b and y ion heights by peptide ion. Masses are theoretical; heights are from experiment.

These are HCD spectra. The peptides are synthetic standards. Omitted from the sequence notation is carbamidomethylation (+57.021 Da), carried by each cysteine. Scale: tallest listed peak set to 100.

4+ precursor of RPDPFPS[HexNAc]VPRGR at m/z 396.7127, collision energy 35
moz: 369.188 abundance: 100 annotation: b3
moz: 466.241 abundance: 59 annotation: b4
moz: 613.309 abundance: 26 annotation: b5
moz: 254.161 abundance: 22 annotation: b2
moz: 485.294 abundance: 19 annotation: y4
moz: 486.267 abundance: 17 annotation: y7++
moz: 175.119 abundance: 15 annotation: y1
moz: 232.140 abundance: 8 annotation: y2
moz: 243.151 abundance: 7 annotation: y4++
moz: 292.685 abundance: 3 annotation: y5++
moz: 584.363 abundance: 3 annotation: y5
moz: 130.085 abundance: 2 annotation: y3+++
moz: 233.624 abundance: 2 annotation: b4++

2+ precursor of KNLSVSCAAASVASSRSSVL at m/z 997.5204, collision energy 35
moz: 1134.611 abundance: 100 annotation: y12
moz: 1452.711 abundance: 89 annotation: y15
moz: 1063.574 abundance: 87 annotation: y11
moz: 992.537 abundance: 79 annotation: y10
moz: 806.437 abundance: 67 annotation: y8
moz: 1205.648 abundance: 67 annotation: y13
moz: 356.229 abundance: 53 annotation: b3
moz: 243.145 abundance: 52 annotation: b2
moz: 1365.679 abundance: 51 annotation: y14
moz: 735.400 abundance: 42 annotation: y7
moz: 443.261 abundance: 33 annotation: b4
moz: 905.505 abundance: 33 annotation: y9
moz: 542.330 abundance: 32 annotation: b5
moz: 648.367 abundance: 20 annotation: y6
moz: 860.429 abundance: 15 annotation: b8
moz: 1551.780 abundance: 15 annotation: y16
moz: 1638.812 abundance: 14 annotation: y17
moz: 789.392 abundance: 11 annotation: b7
moz: 561.336 abundance: 10 annotation: y5
moz: 931.467 abundance: 10 annotation: b9
moz: 1002.504 abundance: 8 annotation: b10
moz: 795.407 abundance: 7 annotation: b16++

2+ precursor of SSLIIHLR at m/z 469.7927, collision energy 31
moz: 538.346 abundance: 100 annotation: y4
moz: 651.430 abundance: 67 annotation: y5
moz: 425.262 abundance: 45 annotation: y3
moz: 175.119 abundance: 27 annotation: y1
moz: 764.514 abundance: 24 annotation: y6
moz: 288.155 abundance: 22 annotation: b3
moz: 175.071 abundance: 13 annotation: b2
moz: 326.219 abundance: 12 annotation: y5++
moz: 288.203 abundance: 11 annotation: y2
moz: 382.761 abundance: 11 annotation: y6++
moz: 426.277 abundance: 11 annotation: y7++
moz: 269.677 abundance: 9 annotation: y4++
moz: 401.239 abundance: 5 annotation: b4
moz: 851.546 abundance: 3 annotation: y7

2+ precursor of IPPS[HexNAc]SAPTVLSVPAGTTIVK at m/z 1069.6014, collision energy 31
moz: 786.472 abundance: 100 annotation: y8
moz: 1382.825 abundance: 84 annotation: y14
moz: 1013.059 abundance: 81 annotation: y19++
moz: 211.144 abundance: 52 annotation: b2
moz: 885.540 abundance: 16 annotation: y9
moz: 246.181 abundance: 14 annotation: y2
moz: 1453.862 abundance: 12 annotation: y15
moz: 618.382 abundance: 8 annotation: y6
moz: 147.113 abundance: 4 annotation: y1
moz: 359.265 abundance: 4 annotation: y3
moz: 691.916 abundance: 4 annotation: y14++
moz: 1285.773 abundance: 4 annotation: y13
moz: 1540.895 abundance: 4 annotation: y16
moz: 1928.059 abundance: 4 annotation: y18
moz: 308.197 abundance: 3 annotation: b3
moz: 460.313 abundance: 3 annotation: y4
moz: 561.361 abundance: 3 annotation: y5
moz: 727.435 abundance: 2 annotation: y15++

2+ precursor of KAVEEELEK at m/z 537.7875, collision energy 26
moz: 946.473 abundance: 100 annotation: y8
moz: 875.436 abundance: 71 annotation: y7
moz: 776.367 abundance: 31 annotation: y6
moz: 928.462 abundance: 29 annotation: b8
moz: 147.113 abundance: 28 annotation: y1
moz: 200.139 abundance: 16 annotation: b2
moz: 647.325 abundance: 15 annotation: y5
moz: 799.420 abundance: 15 annotation: b7
moz: 389.239 abundance: 13 annotation: y3
moz: 686.336 abundance: 12 annotation: b6
moz: 276.155 abundance: 11 annotation: y2
moz: 299.208 abundance: 9 annotation: b3
moz: 518.282 abundance: 8 annotation: y4
moz: 428.250 abundance: 6 annotation: b4
moz: 557.293 abundance: 4 annotation: b5
moz: 438.221 abundance: 1 annotation: y7++

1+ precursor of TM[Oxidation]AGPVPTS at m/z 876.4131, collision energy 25
moz: 573.270 abundance: 100 annotation: b6
moz: 304.150 abundance: 23 annotation: y3
moz: 628.330 abundance: 14 annotation: y7
moz: 377.149 abundance: 10 annotation: b4
moz: 557.293 abundance: 10 annotation: y6
moz: 500.271 abundance: 8 annotation: y5
moz: 771.371 abundance: 8 annotation: b8
moz: 320.127 abundance: 5 annotation: b3
moz: 249.090 abundance: 4 annotation: b2
moz: 474.202 abundance: 3 annotation: b5
moz: 670.323 abundance: 1 annotation: b7

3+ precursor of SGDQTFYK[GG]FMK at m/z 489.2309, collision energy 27
moz: 830.423 abundance: 100 annotation: y5
moz: 667.360 abundance: 85 annotation: y4
moz: 425.222 abundance: 60 annotation: y3
moz: 147.113 abundance: 44 annotation: y1
moz: 145.061 abundance: 33 annotation: b2
moz: 977.491 abundance: 31 annotation: y6
moz: 278.153 abundance: 30 annotation: y2
moz: 489.194 abundance: 29 annotation: b5
moz: 415.715 abundance: 24 annotation: y5++
moz: 1078.539 abundance: 22 annotation: y7
moz: 260.088 abundance: 20 annotation: b3
moz: 661.316 abundance: 19 annotation: y9++
moz: 636.262 abundance: 16 annotation: b6
moz: 388.146 abundance: 15 annotation: b4
moz: 689.827 abundance: 14 annotation: y10++
moz: 539.773 abundance: 5 annotation: y7++
moz: 334.183 abundance: 4 annotation: y4++
moz: 799.326 abundance: 4 annotation: b7
moz: 603.802 abundance: 3 annotation: y8++
moz: 660.290 abundance: 3 annotation: b10++
moz: 1188.532 abundance: 3 annotation: b9
moz: 1041.464 abundance: 2 annotation: b8

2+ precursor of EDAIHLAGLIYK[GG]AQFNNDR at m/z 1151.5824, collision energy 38
moz: 566.257 abundance: 100 annotation: b5
moz: 1623.824 abundance: 73 annotation: y13
moz: 316.114 abundance: 66 annotation: b3
moz: 1552.787 abundance: 60 annotation: y12
moz: 1269.597 abundance: 49 annotation: y9
moz: 175.119 abundance: 48 annotation: y1
moz: 679.341 abundance: 44 annotation: b6
moz: 1736.908 abundance: 36 annotation: y14
moz: 245.077 abundance: 35 annotation: b2
moz: 1382.681 abundance: 32 annotation: y10
moz: 864.396 abundance: 24 annotation: y7
moz: 1106.534 abundance: 23 annotation: y8
moz: 665.300 abundance: 22 annotation: y5
moz: 807.400 abundance: 20 annotation: b8
moz: 429.198 abundance: 14 annotation: b4
moz: 750.378 abundance: 13 annotation: b7
moz: 793.359 abundance: 13 annotation: y6
moz: 920.484 abundance: 13 annotation: b9
moz: 518.232 abundance: 11 annotation: y4
moz: 1495.765 abundance: 10 annotation: y11
moz: 404.189 abundance: 9 annotation: y3
moz: 290.146 abundance: 6 annotation: y2

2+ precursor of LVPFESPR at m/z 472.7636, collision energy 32
moz: 732.367 abundance: 100 annotation: y6
moz: 366.687 abundance: 90 annotation: y6++
moz: 635.315 abundance: 82 annotation: y5
moz: 488.246 abundance: 61 annotation: y4
moz: 359.204 abundance: 19 annotation: y3
moz: 175.119 abundance: 16 annotation: y1
moz: 213.160 abundance: 13 annotation: b2
moz: 272.172 abundance: 4 annotation: y2
moz: 318.161 abundance: 1 annotation: y5++

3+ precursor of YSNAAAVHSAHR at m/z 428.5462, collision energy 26
moz: 560.784 abundance: 100 annotation: y11++
moz: 517.268 abundance: 62 annotation: y10++
moz: 607.306 abundance: 60 annotation: y5
moz: 424.728 abundance: 42 annotation: y8++
moz: 460.246 abundance: 40 annotation: y9++
moz: 470.247 abundance: 36 annotation: y4
moz: 251.103 abundance: 27 annotation: b2
moz: 777.411 abundance: 26 annotation: y7
moz: 706.374 abundance: 25 annotation: y6
moz: 304.157 abundance: 23 annotation: y5++
moz: 389.209 abundance: 22 annotation: y7++
moz: 848.449 abundance: 17 annotation: y8
moz: 175.119 abundance: 15 annotation: y1
moz: 353.691 abundance: 11 annotation: y6++
moz: 312.178 abundance: 6 annotation: y2
moz: 383.215 abundance: 6 annotation: y3
moz: 365.146 abundance: 4 annotation: b3
moz: 919.486 abundance: 4 annotation: y9
moz: 436.183 abundance: 3 annotation: b4

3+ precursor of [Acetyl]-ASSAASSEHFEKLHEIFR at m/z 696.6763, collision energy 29
moz: 865.436 abundance: 100 annotation: y14++
moz: 900.955 abundance: 57 annotation: y15++
moz: 829.918 abundance: 54 annotation: y13++
moz: 201.087 abundance: 41 annotation: b2
moz: 175.119 abundance: 35 annotation: y1
moz: 786.402 abundance: 32 annotation: y12++
moz: 944.471 abundance: 30 annotation: y16++
moz: 678.365 abundance: 27 annotation: y10++
moz: 288.119 abundance: 24 annotation: b3
moz: 987.987 abundance: 22 annotation: y17++
moz: 359.156 abundance: 17 annotation: b4
moz: 701.373 abundance: 17 annotation: y5
moz: 1218.663 abundance: 14 annotation: y9
moz: 742.886 abundance: 11 annotation: y11++
moz: 814.457 abundance: 11 annotation: y6
moz: 351.190 abundance: 9 annotation: y5++
moz: 564.314 abundance: 8 annotation: y4
moz: 942.552 abundance: 8 annotation: y7
moz: 1071.595 abundance: 8 annotation: y8

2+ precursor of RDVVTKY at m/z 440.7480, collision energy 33
moz: 571.320 abundance: 100 annotation: b5
moz: 470.272 abundance: 85 annotation: b4
moz: 699.415 abundance: 44 annotation: b6
moz: 182.081 abundance: 33 annotation: y1
moz: 371.204 abundance: 31 annotation: b3
moz: 310.176 abundance: 21 annotation: y2
moz: 272.135 abundance: 17 annotation: b2
moz: 411.224 abundance: 5 annotation: y3
moz: 350.211 abundance: 3 annotation: b6++
moz: 286.164 abundance: 2 annotation: b5++
moz: 510.292 abundance: 2 annotation: y4

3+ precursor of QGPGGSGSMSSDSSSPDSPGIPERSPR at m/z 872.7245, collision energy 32
moz: 548.299 abundance: 100 annotation: y10++
moz: 784.887 abundance: 59 annotation: y15++
moz: 929.432 abundance: 46 annotation: y18++
moz: 1066.979 abundance: 40 annotation: y21++
moz: 885.916 abundance: 25 annotation: y17++
moz: 994.953 abundance: 25 annotation: y19++
moz: 1110.495 abundance: 24 annotation: y22++
moz: 1167.517 abundance: 22 annotation: y24++
moz: 654.339 abundance: 20 annotation: y12++
moz: 1038.469 abundance: 20 annotation: y20++
moz: 504.783 abundance: 18 annotation: y9++
moz: 1216.043 abundance: 18 annotation: y25++
moz: 1095.591 abundance: 17 annotation: y10
moz: 1139.006 abundance: 17 annotation: y23++
moz: 371.204 abundance: 14 annotation: y6++
moz: 842.400 abundance: 13 annotation: y16++
moz: 741.400 abundance: 12 annotation: y6
moz: 697.855 abundance: 9 annotation: y13++
moz: 258.156 abundance: 7 annotation: y4++
moz: 515.305 abundance: 7 annotation: y4
moz: 175.119 abundance: 6 annotation: y1
moz: 186.087 abundance: 6 annotation: b2
moz: 272.172 abundance: 6 annotation: y2
moz: 359.204 abundance: 6 annotation: y3
moz: 1244.554 abundance: 5 annotation: y26++
moz: 1008.559 abundance: 3 annotation: y9
moz: 283.140 abundance: 2 annotation: b3
moz: 456.257 abundance: 2 annotation: y8++
moz: 1307.670 abundance: 2 annotation: y12